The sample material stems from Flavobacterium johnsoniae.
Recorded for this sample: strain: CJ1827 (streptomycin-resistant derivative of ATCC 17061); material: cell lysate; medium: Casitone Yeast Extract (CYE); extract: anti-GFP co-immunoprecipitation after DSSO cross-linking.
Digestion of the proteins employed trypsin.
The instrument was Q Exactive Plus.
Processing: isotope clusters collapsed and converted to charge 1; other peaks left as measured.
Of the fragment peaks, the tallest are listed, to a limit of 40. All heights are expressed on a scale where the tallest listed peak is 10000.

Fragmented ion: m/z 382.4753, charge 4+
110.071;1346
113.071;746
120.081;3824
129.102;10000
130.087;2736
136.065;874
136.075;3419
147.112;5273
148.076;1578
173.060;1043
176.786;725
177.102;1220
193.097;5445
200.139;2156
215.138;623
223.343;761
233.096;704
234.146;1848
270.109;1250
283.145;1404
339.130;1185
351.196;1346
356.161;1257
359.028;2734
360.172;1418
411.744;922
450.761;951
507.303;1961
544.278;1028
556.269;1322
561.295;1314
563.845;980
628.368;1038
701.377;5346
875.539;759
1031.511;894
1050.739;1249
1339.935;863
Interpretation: IGTELLAKPEEAKK
Conf.: fairly confident
Mods: none; Chemical formula: C68H119N17O22; Error: +0.4 ppm; Intensity explained: 40%; Bond coverage: 6 of 13; Organism: Flavobacterium johnsoniae; Precursor neutral mass: 1525.872 Da; Residues the ladder does not order: I1-T3, A7-K8, P9-K13
Peak annotations: 129.102: y1-H2O | 130.087: y1-NH3 | 147.112: y1 | 351.196: y6++ | 450.761: y8++ | 507.303: y9++ | 563.845: y10++ | 628.368: y11++ | 701.377: y6